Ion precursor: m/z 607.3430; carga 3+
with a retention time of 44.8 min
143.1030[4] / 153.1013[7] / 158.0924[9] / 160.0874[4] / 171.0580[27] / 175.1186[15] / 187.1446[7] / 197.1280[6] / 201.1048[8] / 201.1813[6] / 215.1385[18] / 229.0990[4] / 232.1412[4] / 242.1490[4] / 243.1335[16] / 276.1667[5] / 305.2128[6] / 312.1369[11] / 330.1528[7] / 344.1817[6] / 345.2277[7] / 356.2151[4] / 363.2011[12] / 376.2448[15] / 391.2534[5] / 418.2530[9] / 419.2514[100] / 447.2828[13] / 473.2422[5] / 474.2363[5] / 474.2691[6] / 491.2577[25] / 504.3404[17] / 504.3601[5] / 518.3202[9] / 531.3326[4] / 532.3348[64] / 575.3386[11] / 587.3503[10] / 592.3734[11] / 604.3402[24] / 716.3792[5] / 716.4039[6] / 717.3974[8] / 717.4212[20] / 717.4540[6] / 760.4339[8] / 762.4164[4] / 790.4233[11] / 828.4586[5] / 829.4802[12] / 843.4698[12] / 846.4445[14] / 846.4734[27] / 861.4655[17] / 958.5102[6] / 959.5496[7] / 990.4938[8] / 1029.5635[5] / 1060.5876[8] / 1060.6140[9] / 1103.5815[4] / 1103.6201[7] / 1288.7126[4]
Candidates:
#1 (+304.21)-NIPMTLELLQSTR [0.99]
Formula: C72[13C]7H138N21[15N]O24S; Theoretical neutral mass: 1819.0180 Da; Error: -6.0 ppm; Share of listed intensity explained: 64%; Bond coverage: 11 of 12; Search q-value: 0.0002; Order taken from the database: P3-M4
Annotation: 158.0924: y1-NH3 | 175.1186: y1 | 187.1446: int(TL-CO) | 197.1280: int(TL-H2O) | 201.1048: int(PM-CO) | 215.1385: int(TL) | 229.0990: int(PM) | 242.1490: int(LQ) | 243.1335: int(LE) | 276.1667: y2 | 305.2128: intact tag | 344.1817: int(TLE) | 356.2151: int(LEL) | 363.2011: y3 | 391.2534: a1 | 419.2514: b1 | 473.2422: y4-H2O | 474.2363: y4-NH3 | 491.2577: y4 | 504.3404: a2 | 532.3348: b2 | 604.3402: y5 | 717.4212: y6 | 760.4339: b4 | 828.4586: y7-H2O | 843.4698: b5-H2O | 846.4734: y7 | 861.4655: b5 | 959.5496: y8 | 1060.5876: y9 | 1103.6201: b7 | 1288.7126: y11

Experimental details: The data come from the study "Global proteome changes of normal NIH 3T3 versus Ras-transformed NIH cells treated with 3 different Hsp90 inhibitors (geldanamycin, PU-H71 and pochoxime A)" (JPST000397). The sample material stems from Mus musculus. Experimental condition: material: cultured fibroblast cells; time: 24 h treatment; medium: DMEM with 10% fetal bovine serum; mixed in run: normal NIH-3T3 and Ras-transformed NIH-3T3 cells treated with vehicle (DMSO), geldanamycin, PU-H71 or pochoxime A. The peptides come from proteins digested with trypsin. Measured on TripleTOF 5600.